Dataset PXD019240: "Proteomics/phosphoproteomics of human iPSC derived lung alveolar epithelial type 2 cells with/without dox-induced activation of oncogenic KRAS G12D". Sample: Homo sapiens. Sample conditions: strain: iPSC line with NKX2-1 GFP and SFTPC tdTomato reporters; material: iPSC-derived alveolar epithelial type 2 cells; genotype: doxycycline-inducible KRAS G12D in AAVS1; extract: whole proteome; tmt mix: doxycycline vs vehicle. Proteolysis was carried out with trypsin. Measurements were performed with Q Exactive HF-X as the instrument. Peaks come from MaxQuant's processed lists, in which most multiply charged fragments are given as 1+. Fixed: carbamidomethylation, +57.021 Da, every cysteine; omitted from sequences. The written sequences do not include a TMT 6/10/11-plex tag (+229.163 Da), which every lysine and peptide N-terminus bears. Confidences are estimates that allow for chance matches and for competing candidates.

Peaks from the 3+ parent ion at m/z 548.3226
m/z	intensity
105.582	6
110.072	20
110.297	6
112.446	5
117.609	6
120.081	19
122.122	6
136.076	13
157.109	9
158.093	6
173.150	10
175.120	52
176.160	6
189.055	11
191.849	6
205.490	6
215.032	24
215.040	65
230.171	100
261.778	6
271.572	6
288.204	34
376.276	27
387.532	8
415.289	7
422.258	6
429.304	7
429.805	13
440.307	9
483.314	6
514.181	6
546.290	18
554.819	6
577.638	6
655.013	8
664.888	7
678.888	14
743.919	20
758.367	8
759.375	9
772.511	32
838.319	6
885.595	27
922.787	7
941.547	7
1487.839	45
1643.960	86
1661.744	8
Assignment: QGKIPDEELR
Confidence in the match: high, 99%
Close rivals: none
Mods: only the fixed ones
Theoretical neutral mass: 1641.9456 Da
Precursor error: +0.2 ppm
Share of listed intensity explained: 36%
Bonds covered: 5 of 9
Measured neutral mass: 1641.946 Da
Order not shown by the fragments: Q1-K3, P5-D6
Fragment assignments: 157.109 -> y1-H2O, 158.093 -> y1-NH3, 175.120 -> y1, 230.171 -> cleaved tag, 288.204 -> y2, 483.314 -> b5-NH3^2, 546.290 -> y4, 758.367 -> y6, 772.511 -> b3, 885.595 -> b4